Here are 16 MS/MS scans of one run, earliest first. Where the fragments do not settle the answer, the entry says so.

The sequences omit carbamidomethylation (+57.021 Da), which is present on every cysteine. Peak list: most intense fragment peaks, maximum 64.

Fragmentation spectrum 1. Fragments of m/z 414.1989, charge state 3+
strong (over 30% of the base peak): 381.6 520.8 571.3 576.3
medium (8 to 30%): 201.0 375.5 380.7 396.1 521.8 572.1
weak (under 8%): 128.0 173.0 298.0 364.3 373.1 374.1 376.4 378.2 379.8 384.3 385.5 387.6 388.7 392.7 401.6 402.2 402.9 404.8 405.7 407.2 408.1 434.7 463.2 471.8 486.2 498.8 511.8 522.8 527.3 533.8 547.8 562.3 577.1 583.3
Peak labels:
- 571.3: y10++
- 520.8: y9++
- 381.6: parent-H3PO4+++
- 201.0: b2
- 463.2: y8++
- 471.8: y9-H3PO4++
- 173.0: a2
- 547.8: b10++
- 378.2: y6++
Interpretation: VTDGISKS[Phospho]PEK (75%) / VTDGIS[Phospho]KSPEK (25%)
The peaks do not settle the modification site.

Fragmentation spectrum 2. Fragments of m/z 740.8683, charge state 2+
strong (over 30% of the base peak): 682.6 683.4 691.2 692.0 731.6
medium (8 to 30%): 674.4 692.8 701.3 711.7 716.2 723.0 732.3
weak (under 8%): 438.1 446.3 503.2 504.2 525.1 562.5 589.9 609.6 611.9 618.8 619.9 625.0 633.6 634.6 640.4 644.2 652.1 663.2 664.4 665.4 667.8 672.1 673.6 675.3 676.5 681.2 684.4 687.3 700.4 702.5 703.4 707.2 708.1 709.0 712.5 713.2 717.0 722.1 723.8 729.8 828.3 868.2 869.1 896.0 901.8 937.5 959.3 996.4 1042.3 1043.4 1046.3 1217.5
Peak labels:
- 692.0: parent-H3PO4++
- 731.6: y6
- 676.5: y11++
- 611.9: y10++
Interpretation: EEVKS[Phospho]PVKEEVK (99%)

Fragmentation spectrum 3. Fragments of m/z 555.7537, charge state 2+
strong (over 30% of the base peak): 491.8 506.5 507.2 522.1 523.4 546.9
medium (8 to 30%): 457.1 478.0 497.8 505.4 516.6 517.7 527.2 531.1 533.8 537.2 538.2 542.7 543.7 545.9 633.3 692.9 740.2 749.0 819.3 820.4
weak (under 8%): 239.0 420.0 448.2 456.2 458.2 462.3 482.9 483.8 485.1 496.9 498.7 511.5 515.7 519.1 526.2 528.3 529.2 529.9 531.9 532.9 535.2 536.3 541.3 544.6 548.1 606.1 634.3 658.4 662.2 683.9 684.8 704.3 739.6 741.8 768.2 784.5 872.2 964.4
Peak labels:
- 491.8: y7++
- 506.5: parent-H3PO4++
- 546.9: parent-H2O++
- 633.3: y4
- 535.2: y4-H3PO4
- 704.3: y5
Interpretation: KDYARYS[Phospho]K (60%) / KDYARY[Phospho]SK (35%)
The peaks do not settle the modification site.

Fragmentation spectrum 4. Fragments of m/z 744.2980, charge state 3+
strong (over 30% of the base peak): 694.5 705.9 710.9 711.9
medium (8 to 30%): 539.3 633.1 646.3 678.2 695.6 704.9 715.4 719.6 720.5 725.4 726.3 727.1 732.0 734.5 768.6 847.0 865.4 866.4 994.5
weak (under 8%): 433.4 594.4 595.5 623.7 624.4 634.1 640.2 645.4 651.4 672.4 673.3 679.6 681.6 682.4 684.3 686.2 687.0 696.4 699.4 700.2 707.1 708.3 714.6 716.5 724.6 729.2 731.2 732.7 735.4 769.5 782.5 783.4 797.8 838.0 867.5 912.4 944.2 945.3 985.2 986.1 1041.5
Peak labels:
- 705.9: y20+++
- 847.0: b16++
- 539.3: y5
- 994.5: b19++ or y18++
- 797.8: b16-H3PO4++
- 912.4: y8
- 1041.5: y9
- 640.2: b7
Interpretation: DGAHSGDPNS[Phospho]ATEEDEPPTPK (65%) / DGAHSGDPNSAT[Phospho]EEDEPPTPK (10%) / DGAHS[Phospho]GDPNSATEEDEPPTPK (10%)
The peaks do not settle the modification site.

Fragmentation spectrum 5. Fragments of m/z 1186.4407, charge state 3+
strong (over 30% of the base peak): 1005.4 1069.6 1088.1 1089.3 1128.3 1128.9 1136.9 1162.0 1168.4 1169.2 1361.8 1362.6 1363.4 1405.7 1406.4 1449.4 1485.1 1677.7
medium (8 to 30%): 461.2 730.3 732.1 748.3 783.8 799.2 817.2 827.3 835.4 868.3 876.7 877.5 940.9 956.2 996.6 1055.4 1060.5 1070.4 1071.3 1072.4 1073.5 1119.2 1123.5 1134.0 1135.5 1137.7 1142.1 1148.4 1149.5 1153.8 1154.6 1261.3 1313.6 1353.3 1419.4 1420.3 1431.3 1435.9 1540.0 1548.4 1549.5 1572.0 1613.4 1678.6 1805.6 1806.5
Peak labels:
- 1449.4: y26++
- 1361.8: y24++
- 1405.7: y25++
- 1069.6: y19++ or b21++
- 1677.7: b32++
- 1005.4: y18++
- 876.7: y16++
- 1420.3: b15
- 940.9: y17++
- 956.2: y18-H3PO4++
- 461.2: y4
- 1134.0: y20++
- 1806.5: b18 13C
- 783.8: y14++
- 799.2: y15-H3PO4++
- 817.2: b10-H2O
- 1805.6: b18
- 1548.4: b16 or y14-H2O
- 1153.8: parent-H3PO4+++
- 1540.0: b30-H2O++
- 1613.4: b31++
- 1261.3: y11
- 1313.6: y23++
- 1419.4: y13
- 1572.0: y29++
- 748.3: b9
Interpretation: EGGGDSSASSPTEEEQEQGEM[Oxidation]SACS[Phospho]DEGTAQEGK (70%) / EGGGDSSASSPTEEEQEQGEM[Oxidation]S[Phospho]ACSDEGTAQEGK (15%) / EGGGDSSASSPTEEEQEQGEM[Oxidation]SACSDEGT[Phospho]AQEGK (15%)
The peaks do not settle the modification site.

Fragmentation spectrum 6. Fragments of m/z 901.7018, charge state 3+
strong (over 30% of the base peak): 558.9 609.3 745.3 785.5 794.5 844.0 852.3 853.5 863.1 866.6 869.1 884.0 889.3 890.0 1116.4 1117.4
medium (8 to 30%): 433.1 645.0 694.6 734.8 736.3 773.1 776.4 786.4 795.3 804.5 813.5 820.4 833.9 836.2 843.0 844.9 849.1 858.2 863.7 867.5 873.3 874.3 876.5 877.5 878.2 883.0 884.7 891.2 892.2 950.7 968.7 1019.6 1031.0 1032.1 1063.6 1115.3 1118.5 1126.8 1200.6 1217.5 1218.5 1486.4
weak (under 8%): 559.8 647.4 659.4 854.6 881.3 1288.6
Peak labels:
- 1116.4: y9
- 558.9: y9++
- 785.5: b16-H2O++
- 1117.4: y9 13C
- 869.1: parent-H3PO4+++
- 794.5: b16++
- 609.3: y10++
- 745.3: b16-H3PO4++
- 873.3: y7-H2O or y16-H2O++
- 776.4: y6
- 1217.5: y10
- 843.0: b17++
- 734.8: b15-H2O++
- 1200.6: b23++ or y10-NH3
- 1019.6: y8
- 433.1: y3
- 833.9: b17-H2O++
- 1486.4: b15
- 858.2: b18-H3PO4++
- 849.1: y23+++
- 645.0: y11++
- 659.4: b14-H3PO4++
- 647.4: y5
- 1288.6: y11
Interpretation: SADAGS[Phospho]QKDSDDSAATPQDETIEER (40%) / S[Phospho]ADAGSQKDSDDSAATPQDETIEER (40%) / SADAGSQKDS[Phospho]DDSAATPQDETIEER (5%) / SADAGSQKDSDDS[Phospho]AATPQDETIEER (5%)
The peaks do not settle the modification site.

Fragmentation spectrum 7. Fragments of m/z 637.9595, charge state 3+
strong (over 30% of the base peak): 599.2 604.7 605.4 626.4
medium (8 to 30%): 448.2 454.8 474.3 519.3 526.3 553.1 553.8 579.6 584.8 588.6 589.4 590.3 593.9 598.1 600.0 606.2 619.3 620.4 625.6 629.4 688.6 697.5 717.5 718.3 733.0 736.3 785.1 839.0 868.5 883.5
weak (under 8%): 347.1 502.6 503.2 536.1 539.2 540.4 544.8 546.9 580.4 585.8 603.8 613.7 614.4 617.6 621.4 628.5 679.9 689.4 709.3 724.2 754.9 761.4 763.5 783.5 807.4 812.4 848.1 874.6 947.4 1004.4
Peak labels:
- 605.4: parent-H3PO4+++
- 588.6: y12++ or b12-H2O++
- 839.0: b17-H2O++
- 553.1: y11++
- 598.1: b12++
- 697.5: b14++
- 718.3: y7
- 883.5: b18++
- 519.3: y5
- 448.2: y4
- 619.3: b6-H2O
- 474.3: y9++ or b10-H2O++
- 733.0: b15++
- 736.3: b7
- 454.8: b9++
- 539.2: b6-H3PO4
- 783.5: b16++
- 536.1: b5
- 709.3: b8-H3PO4
- 1004.4: y10
- 347.1: y3
- 848.1: b17++
- 807.4: b8
Interpretation: TGS[Phospho]PLTVATGNDQAATEAK (85%) / T[Phospho]GSPLTVATGNDQAATEAK (10%)
The peaks do not settle the modification site.

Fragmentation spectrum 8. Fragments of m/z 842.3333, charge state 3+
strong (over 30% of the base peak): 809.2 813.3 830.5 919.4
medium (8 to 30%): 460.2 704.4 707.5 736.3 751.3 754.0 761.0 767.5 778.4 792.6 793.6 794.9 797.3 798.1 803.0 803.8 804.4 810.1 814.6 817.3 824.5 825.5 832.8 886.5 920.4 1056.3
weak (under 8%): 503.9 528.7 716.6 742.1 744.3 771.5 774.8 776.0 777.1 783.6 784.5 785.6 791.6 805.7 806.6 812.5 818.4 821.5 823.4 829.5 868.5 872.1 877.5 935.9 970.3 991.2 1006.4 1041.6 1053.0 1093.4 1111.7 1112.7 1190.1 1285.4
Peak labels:
- 809.2: parent-H3PO4+++
- 813.3: a7
- 919.4: y9
- 794.9: b14-H2O++
- 751.3: y7
- 886.5: y17++
- 460.2: b4-H3PO4 or y9++
- 778.4: y15++
- 920.4: y9 13C
- 754.0: b6
- 736.3: b6-H2O
- 935.9: y18++
- 1006.4: y10
- 1285.4: b11
- 970.3: b8
- 1093.4: y11
Interpretation: ETCS[Phospho]PVSEGEEFSSPATNTCGAK (80%) / ET[Phospho]CSPVSEGEEFSSPATNTCGAK (10%)
The peaks do not settle the modification site.

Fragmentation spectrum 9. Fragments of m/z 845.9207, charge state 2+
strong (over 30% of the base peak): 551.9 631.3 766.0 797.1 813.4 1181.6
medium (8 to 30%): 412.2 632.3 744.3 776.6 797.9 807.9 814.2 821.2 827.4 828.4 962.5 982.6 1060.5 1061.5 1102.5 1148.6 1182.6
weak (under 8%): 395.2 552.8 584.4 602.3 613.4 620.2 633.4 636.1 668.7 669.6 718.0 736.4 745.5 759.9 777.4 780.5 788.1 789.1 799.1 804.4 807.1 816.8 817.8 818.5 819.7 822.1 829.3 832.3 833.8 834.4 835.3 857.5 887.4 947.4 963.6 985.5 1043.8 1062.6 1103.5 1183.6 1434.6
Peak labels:
- 797.1: parent-H3PO4++
- 1181.6: y10
- 631.3: y5
- 1182.6: y10 13C
- 1060.5: b9
- 744.3: y6
- 412.2: b4-H3PO4
- 632.3: y5 13C
- 962.5: b9-H3PO4
- 1061.5: b9 13C
- 834.4: b7
- 947.4: b8
- 745.5: y6 13C
- 963.6: b9-H3PO4 13C
- 857.5: y7
- 835.3: b7 13C
- 736.4: b7-H3PO4
- 613.4: y5-H2O
Interpretation: KDS[Phospho]VPQVLLPEEEK (90%)

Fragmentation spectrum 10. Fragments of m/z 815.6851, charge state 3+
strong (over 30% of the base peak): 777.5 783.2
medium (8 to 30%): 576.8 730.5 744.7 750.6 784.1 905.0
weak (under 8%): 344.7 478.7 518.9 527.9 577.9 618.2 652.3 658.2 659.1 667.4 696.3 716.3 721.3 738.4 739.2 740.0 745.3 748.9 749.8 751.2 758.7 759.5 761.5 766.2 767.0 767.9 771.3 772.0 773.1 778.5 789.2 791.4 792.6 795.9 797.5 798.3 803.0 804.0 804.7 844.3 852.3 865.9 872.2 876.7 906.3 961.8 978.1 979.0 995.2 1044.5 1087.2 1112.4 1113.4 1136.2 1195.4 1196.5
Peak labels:
- 783.2: parent-H3PO4+++
- 777.5: y18+++
- 576.8: y9++
- 527.9: y9-H3PO4++
- 797.5: y12++
- 745.3: b12++
- 1195.4: b10-H3PO4
- 1196.5: b10-H3PO4 13C
- 667.4: y10++
- 865.9: y13++
- 1112.4: b9
- 1087.2: b18-H3PO4++
- 852.3: b7
- 1136.2: b18++
Interpretation: DGWNQNHFIT[Phospho]PVS[Phospho]TLERDR (70%) / DGWNQNHFIT[Phospho]PVST[Phospho]LERDR (30%)
The peaks do not settle the modification site.

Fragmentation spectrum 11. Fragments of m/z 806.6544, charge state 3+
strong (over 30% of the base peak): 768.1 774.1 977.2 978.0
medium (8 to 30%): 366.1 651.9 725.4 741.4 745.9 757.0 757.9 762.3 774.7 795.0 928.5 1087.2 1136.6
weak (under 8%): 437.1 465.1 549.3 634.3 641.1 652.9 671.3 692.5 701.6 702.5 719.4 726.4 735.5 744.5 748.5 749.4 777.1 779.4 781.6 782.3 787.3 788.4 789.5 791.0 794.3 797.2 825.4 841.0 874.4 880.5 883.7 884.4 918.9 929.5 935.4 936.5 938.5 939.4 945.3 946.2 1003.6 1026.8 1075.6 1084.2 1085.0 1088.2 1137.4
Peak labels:
- 774.1: parent-H3PO4+++
- 768.1: b13++
- 1136.6: b19++
- 1087.2: b18++
- 762.3: b14-H3PO4++
- 745.9: y12++
- 928.5: b8
- 797.2: y6
- 634.3: y5
- 874.4: y14++
- 929.5: b8 13C
- 671.3: b6
- 1075.6: y18-H3PO4++
- 884.4: y7
- 1003.6: y16++
- 549.3: y10-H3PO4++
- 825.4: y14-H3PO4++
Interpretation: VAELEEEQS[Phospho]QGS[Phospho]SSYSDWVK (45%) / VAELEEEQS[Phospho]QGSS[Phospho]SYSDWVK (30%) / VAELEEEQS[Phospho]QGSSS[Phospho]YSDWVK (5%)
The peaks do not settle the modification site.

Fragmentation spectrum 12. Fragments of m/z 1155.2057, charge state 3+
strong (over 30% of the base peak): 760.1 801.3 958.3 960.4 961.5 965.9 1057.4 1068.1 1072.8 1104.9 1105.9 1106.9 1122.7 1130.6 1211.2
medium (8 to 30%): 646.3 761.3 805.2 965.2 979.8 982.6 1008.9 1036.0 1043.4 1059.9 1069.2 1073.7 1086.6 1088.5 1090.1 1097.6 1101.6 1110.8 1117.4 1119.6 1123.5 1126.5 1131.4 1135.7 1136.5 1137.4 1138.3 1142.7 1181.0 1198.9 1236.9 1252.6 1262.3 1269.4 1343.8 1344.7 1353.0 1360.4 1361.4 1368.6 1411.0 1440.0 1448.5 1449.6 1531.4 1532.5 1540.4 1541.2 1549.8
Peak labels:
- 960.4: y9
- 760.1: y7
- 1072.8: y20++
- 961.5: y9 13C
- 958.3: y18++
- 1252.6: b23++ or y23-H2O++
- 646.3: y6
- 1008.9: y19++
- 1549.8: b14
- 1343.8: b25-H2O++ or y13-NH3
- 1540.4: y28++
- 1448.5: b13
Interpretation: AELAPETTET[Phospho]PVETPETVQATDLSLNPEEGSK (30%) / AELAPETT[Phospho]ETPVETPETVQATDLSLNPEEGSK (25%) / AELAPET[Phospho]TETPVETPETVQATDLSLNPEEGSK (25%) / AELAPETTETPVET[Phospho]PETVQATDLSLNPEEGSK (10%)
The peaks do not settle the modification site.

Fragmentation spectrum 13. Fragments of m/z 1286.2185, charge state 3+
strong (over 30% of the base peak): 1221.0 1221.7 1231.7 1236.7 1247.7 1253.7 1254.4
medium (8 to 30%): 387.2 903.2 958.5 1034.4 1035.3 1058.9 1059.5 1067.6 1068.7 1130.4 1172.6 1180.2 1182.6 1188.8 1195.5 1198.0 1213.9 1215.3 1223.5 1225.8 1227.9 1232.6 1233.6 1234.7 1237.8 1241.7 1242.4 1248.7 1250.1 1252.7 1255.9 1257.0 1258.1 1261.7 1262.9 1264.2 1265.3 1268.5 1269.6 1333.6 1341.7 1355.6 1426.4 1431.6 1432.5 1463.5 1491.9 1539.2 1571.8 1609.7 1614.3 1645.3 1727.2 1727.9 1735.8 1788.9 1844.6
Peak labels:
- 1253.7: parent-H3PO4+++
- 1231.7: y12
- 1232.6: y12 13C
- 1067.6: y20++
- 1059.5: y10
- 958.5: y9
- 1257.0: b22++
- 1431.6: y14
- 1130.4: y11
- 1432.5: y14 13C
- 1213.9: b21++
- 387.2: y3
- 1426.4: b13-NH3
Interpretation: QEKSSDASSES[Phospho]VQT[Phospho]VSQMEVQSLTATSEAANVPDR (10%) / QEKSSDASSES[Phospho]VQTVS[Phospho]QMEVQSLTATSEAANVPDR (10%) / QEKS[Phospho]S[Phospho]DASSESVQTVSQMEVQSLTATSEAANVPDR (5%) / QEKS[Phospho]SDAS[Phospho]SESVQTVSQMEVQSLTATSEAANVPDR (5%)
The peaks do not settle the modification site.

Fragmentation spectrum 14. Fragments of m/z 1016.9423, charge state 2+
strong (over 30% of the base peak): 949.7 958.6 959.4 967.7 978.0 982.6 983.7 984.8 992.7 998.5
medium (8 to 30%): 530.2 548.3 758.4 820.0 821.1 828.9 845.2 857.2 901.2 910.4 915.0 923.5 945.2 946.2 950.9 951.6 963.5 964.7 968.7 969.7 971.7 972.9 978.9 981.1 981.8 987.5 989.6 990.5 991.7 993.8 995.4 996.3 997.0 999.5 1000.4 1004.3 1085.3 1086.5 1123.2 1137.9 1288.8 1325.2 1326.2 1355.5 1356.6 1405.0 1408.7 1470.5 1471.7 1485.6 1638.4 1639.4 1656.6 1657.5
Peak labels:
- 958.6: b17++
- 967.7: parent-H3PO4++
- 758.4: b6
- 1355.5: b11
- 548.3: b4
- 1470.5: b12
- 1485.6: y14
- 995.4: b8-NH3
- 530.2: b4-H2O
- 1356.6: b11 13C
- 1657.5: b14 13C
- 1656.6: b14
Interpretation: DLYRPLSS[Phospho]DDLDSVGDSV (65%) / DLYRPLS[Phospho]SDDLDSVGDSV (35%)
The peaks do not settle the modification site.

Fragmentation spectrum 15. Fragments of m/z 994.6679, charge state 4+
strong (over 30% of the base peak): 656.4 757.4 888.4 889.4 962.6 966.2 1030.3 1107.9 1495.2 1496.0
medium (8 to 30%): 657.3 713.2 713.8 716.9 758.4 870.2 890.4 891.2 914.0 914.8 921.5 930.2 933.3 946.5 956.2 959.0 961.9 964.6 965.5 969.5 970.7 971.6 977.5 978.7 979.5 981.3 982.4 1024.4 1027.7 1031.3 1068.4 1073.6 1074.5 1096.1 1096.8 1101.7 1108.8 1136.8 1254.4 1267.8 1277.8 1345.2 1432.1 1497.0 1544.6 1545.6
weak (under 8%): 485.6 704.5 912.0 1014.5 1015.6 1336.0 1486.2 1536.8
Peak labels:
- 888.4: y8
- 1496.0: b27-H3PO4++
- 1495.2: b26++
- 656.4: y6
- 757.4: y7
- 889.4: y8 13C
- 1544.6: b27++
- 921.5: b16++
- 758.4: y7 13C
- 1096.1: b19++
- 657.3: y6 13C
- 969.5: y9-H2O
- 1345.2: b23++
- 713.2: b12++
- 1068.4: y19++
- 930.2: b8
- 1336.0: b23-H2O++
- 1014.5: b18++
- 1486.2: b26-H2O++
Interpretation: IDEPNTPYHNMIGDDEDAYS[Phospho]DSEGNEVMTPDILAK (35%) / IDEPNTPYHNMIGDDEDAYSDS[Phospho]EGNEVMTPDILAK (30%) / IDEPNTPYHNMIGDDEDAY[Phospho]SDSEGNEVMTPDILAK (20%)
The peaks do not settle the modification site.

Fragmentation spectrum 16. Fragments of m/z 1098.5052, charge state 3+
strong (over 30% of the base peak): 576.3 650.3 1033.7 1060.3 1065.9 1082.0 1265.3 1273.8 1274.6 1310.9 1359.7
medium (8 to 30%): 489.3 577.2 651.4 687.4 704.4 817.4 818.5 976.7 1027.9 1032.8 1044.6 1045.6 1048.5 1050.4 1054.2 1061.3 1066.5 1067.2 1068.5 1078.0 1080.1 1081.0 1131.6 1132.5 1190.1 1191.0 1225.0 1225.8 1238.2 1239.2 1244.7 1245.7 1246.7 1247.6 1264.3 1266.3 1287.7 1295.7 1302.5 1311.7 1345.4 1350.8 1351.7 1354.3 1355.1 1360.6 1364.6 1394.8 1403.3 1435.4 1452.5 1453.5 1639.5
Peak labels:
- 650.3: b7-H2O
- 1065.9: parent-H3PO4+++
- 576.3: y6
- 1359.7: b26++
- 1310.9: b26-H3PO4++
- 1265.3: y24++
- 1082.0: b21++
- 1246.7: b25-H3PO4++
- 1044.6: y10
- 1131.6: y11
- 1239.2: b24++
- 817.4: y8
- 1045.6: y10 13C
- 1190.1: b24-H3PO4++
- 1350.8: b26-H2O++ or y27-H3PO4++
- 651.4: b7-H2O 13C
- 704.4: y7
- 577.2: y6 13C
- 976.7: b20-H3PO4++ or y19-H2O++
- 1132.5: y11 13C
- 1295.7: b25++
- 489.3: y5
- 1354.3: b27-H3PO4++
- 818.5: y8 13C
- 1244.7: y12
- 1245.7: y12 13C
- 1403.3: b27++
- 687.4: y7-NH3
- 1435.4: y28++
Interpretation: HSVTAATPPPS[Phospho]PTSGES[Phospho]GDLLSNLLQSPSSAK (30%) / HSVTAAT[Phospho]PPPS[Phospho]PTSGESGDLLSNLLQSPSSAK (15%) / HSVTAATPPPS[Phospho]PTS[Phospho]GESGDLLSNLLQSPSSAK (15%) / HSVTAAT[Phospho]PPPSPTSGES[Phospho]GDLLSNLLQSPSSAK (10%)
The peaks do not settle the modification site.

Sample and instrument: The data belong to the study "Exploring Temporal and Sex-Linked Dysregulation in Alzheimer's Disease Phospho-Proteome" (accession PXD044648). The sample derives from Mus musculus. Experimental condition: material: hippocampus; time: 9 months of age; extract: TiO2-enriched phosphopeptides. The protease used was trypsin. Instrument used: LTQ Orbitrap Elite. Fragmentation used: CID. Fragment tolerance: 0.5 m/z.